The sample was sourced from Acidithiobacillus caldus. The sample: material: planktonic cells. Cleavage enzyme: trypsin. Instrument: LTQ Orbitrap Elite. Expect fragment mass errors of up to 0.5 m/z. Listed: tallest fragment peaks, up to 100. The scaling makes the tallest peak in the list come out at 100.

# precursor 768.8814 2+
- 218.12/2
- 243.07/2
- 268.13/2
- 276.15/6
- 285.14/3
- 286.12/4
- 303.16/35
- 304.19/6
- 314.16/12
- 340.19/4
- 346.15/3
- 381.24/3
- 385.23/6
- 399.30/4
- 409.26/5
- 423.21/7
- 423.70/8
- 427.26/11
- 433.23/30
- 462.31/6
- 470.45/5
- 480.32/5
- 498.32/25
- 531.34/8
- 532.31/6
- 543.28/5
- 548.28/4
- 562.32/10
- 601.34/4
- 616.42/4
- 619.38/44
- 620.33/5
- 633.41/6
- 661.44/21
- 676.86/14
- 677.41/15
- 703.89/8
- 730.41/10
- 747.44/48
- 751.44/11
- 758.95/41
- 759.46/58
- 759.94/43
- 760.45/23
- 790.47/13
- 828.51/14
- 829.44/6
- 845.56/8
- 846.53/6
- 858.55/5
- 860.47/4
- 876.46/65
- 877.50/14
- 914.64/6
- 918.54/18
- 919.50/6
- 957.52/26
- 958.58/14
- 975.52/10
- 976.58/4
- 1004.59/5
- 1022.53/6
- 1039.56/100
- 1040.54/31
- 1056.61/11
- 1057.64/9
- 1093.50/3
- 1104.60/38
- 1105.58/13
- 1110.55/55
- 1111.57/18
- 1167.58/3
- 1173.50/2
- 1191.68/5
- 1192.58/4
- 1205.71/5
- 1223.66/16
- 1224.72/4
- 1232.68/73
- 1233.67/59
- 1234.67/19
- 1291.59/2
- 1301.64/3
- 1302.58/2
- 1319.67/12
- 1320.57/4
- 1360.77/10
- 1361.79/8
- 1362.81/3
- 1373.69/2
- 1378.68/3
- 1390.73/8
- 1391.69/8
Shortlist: {"LAELAYEQGESQAK": "99%"}
PTMs: none
Elemental formula: C66H105N17O25
Intensity explained: 62%
Source protein: SoxXA-binding protein SoxK (BAE27_08815, A0A1E7YM48)
Location: 81-94
Taxon: Acidithiobacillus caldus
Neutral mass: 1535.748 Da
Residues whose order the peaks leave open: L1-A2
Peak annotations: 218.12 = y2, 346.15 = y3, 433.23 = y4, 562.32 = y5, 619.38 = y6, 747.44 = y7, 876.46 = y8, 1039.56 = y9, 1110.55 = y10, 1223.66 = y11, 676.86 = y12++, 314.16 = b3, 427.26 = b4, 498.32 = b5, 661.44 = b6, 790.47 = b7, 918.54 = b8, 975.52 = b9, 1104.60 = b10, 1191.68 = b11, 1319.67 = b12, 1390.73 = b13, 601.34 = y6-H2O, 730.41 = y7-NH3, 858.55 = y8-H2O, 1022.53 = y9-NH3, 1093.50 = y10-NH3, 1205.71 = y11-H2O, 409.26 = b4-H2O, 480.32 = b5-H2O, 957.52 = b9-H2O, 1301.64 = b12-H2O, 1373.69 = b13-NH3, 399.30 = a4, 470.45 = a5, 633.41 = a6, 759.46 = prec-H2O++, 620.33 = y6 isotope, 877.50 = y8 isotope, 919.50 = b8 isotope, 958.58 = b9-H2O isotope, 976.58 = b9 isotope, 1040.54 = y9 isotope, 1105.58 = b10 isotope, 1111.57 = y10 isotope, 1192.58 = b11 isotope, 1224.72 = y11 isotope, 1320.57 = b12 isotope, 1391.69 = b13 isotope